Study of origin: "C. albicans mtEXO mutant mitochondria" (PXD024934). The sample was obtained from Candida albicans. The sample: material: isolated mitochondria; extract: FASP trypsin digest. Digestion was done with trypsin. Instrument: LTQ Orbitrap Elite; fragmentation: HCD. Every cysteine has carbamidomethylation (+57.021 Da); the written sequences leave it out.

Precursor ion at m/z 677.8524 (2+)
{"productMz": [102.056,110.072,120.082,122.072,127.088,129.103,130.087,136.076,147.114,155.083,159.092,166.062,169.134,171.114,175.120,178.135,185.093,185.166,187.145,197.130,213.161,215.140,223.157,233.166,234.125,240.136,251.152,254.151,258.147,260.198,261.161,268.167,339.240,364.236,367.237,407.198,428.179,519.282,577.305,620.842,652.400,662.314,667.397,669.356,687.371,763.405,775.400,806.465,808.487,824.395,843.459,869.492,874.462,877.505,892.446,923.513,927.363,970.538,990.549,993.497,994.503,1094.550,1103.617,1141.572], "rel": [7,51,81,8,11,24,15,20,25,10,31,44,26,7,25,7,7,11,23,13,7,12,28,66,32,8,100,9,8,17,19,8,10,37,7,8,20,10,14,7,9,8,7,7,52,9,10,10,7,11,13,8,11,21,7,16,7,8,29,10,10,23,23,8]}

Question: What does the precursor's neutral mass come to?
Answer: Taking the proton mass 1.00728 off the m/z and then multiplying by 2 gives 1353.690 Da.

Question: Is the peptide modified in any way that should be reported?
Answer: No, none to report.

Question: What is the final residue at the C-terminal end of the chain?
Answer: K (lysine).

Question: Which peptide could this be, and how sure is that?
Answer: FITTESVGLMEK
Est. probability: 0.99

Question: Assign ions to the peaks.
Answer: 120.082 (immonium F), 233.166 (a2), 147.114 (y1), 129.103 (y1-H2O), 1094.550 (y10), 261.161 (b2), 130.087 (y1-NH3), 577.305 (y5), 994.503 (y9 13C), 993.497 (y9), 763.405 (y7), 407.198 (y3), 258.147 (y2-H2O), 102.056 (immonium E), 892.446 (y8)
Probable co-eluting peptide: IHLFGVPASGDLK (2+), giving 251.152 (b2), 260.198 (y2), 364.236 (b3), 519.282 (y5), 667.397 (b6), 687.371 (y7), 843.459 (y9), 1103.617 (y11)